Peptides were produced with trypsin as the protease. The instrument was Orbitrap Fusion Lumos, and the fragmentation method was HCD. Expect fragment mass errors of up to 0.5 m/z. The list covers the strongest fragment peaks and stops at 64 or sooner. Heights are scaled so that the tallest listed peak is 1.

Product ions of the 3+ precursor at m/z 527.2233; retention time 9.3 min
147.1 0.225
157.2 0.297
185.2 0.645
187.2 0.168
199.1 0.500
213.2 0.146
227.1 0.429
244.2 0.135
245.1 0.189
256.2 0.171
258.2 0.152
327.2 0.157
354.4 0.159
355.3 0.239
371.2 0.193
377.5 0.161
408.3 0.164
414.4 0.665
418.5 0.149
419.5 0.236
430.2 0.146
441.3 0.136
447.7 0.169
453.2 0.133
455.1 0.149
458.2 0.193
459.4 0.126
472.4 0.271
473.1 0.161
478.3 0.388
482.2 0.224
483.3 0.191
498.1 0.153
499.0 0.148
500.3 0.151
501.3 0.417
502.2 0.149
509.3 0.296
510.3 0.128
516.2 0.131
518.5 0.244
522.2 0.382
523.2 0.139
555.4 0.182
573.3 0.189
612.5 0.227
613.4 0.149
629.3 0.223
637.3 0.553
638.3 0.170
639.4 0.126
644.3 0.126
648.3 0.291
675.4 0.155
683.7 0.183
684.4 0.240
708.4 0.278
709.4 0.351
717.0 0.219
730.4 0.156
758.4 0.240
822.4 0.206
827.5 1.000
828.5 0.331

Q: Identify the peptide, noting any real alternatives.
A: LAADEEENADNNM(+15.99)K (confidence 99%)

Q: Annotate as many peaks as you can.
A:
ion	m/z
y1	147.1
a2	157.2
b2	185.2
b3	256.2
b4	371.2
y3	408.3
b9²⁺	472.4
b5-H2O	482.2
b5	500.3
y4	522.2
y4 13C	523.2
b6	629.3
y5	637.3
y5 13C	638.3
y6	708.4
b7	758.4
y7	822.4

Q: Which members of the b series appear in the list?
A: b2, b3, b4, b5, b6, b7 and b9.